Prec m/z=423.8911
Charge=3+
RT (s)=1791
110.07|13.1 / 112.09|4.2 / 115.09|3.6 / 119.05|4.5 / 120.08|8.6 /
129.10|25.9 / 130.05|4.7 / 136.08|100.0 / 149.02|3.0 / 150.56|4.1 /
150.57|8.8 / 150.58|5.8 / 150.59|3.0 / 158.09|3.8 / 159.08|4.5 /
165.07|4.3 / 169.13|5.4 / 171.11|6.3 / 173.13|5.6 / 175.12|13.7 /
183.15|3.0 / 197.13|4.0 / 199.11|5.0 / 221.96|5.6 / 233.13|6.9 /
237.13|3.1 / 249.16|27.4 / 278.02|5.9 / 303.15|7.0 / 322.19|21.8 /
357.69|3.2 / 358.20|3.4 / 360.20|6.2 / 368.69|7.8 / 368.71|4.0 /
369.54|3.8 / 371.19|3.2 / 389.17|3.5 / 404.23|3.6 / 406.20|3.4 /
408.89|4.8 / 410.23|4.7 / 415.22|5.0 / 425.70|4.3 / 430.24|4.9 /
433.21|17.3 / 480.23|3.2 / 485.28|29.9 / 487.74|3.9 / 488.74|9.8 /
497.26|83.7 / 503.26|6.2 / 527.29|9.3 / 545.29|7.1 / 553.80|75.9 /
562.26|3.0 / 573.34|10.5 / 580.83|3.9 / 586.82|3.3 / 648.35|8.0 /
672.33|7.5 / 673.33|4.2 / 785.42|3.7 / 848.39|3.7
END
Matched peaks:
175.12,y1 +R
322.19,y2 +F
368.69,y5 2+ +REE
433.21,y6 2+ +E
497.26,y7 2+ +K
553.80,y8 2+ +L
369.54,y8 3+
158.09,y1-NH3
562.26,y4-H2O
848.39,y6-NH3
488.74,y7-NH3 2+
545.29,y8-NH3 2+
249.16,a2
112.09,imm. R-NH3
120.08,imm. F
136.08,imm. Y
Rank 1: YLKEREEFR (99%)
PTMs: none; Mass error: +0.1 ppm; Intensity explained: 57%; Protein match: COX assembly mitochondrial protein homolog (CMC1, Q7Z7K0); Location: 81-89; Taxon: Homo sapiens; Order not fixed by the main ion series: R5-E7

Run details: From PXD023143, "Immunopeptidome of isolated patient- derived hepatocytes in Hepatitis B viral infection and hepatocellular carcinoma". The sample analysed here came from Homo sapiens. Conditions of this sample: extract: HLA-I bound peptides (immunoprecipitation). Proteolytic digestion was not part of the sample preparation. MS2 spectra: HCD, acquired on Orbitrap Fusion Lumos.